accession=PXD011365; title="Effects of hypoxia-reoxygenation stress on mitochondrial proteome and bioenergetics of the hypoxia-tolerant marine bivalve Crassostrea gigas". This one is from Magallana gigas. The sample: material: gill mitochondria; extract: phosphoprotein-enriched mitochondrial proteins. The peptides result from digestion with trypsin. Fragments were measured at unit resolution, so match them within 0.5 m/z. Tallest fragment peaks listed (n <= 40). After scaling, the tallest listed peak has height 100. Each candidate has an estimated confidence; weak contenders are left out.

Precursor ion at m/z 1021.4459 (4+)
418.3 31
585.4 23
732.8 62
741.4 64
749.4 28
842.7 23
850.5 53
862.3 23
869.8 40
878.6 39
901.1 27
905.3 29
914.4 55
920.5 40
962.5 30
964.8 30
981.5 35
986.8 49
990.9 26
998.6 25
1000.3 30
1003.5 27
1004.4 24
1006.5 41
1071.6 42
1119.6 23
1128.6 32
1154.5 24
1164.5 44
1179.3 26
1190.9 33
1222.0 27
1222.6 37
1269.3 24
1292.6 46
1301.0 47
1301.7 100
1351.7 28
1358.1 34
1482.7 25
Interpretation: KVEVEPEEVDDVDNSAASDLTDNEPSQTSMTDSEPSSK as its M+1 isotope
Conf.: 80%
Other possibilities: KVEVEPEEVDDVDN[Deamidated]SAASDLTDNEPSQTSMTDSEPSSK (prob. 5%)
Observed mass: 4081.754 Da (M+1 peak)
Matched peaks for the first candidate:
  741.4 y14++
  914.4 b17++
  850.5 y8
  1301.0 b24++
  1164.5 y22++
  1071.6 b20++
  920.5 y17++
  878.6 b16++
  981.5 y9
  1358.1 y26++
  1128.6 y21++
  418.3 y4
  749.4 y7
  1351.7 b12-NH3
  1154.5 b10
  585.4 b5
  1119.6 y21-H2O++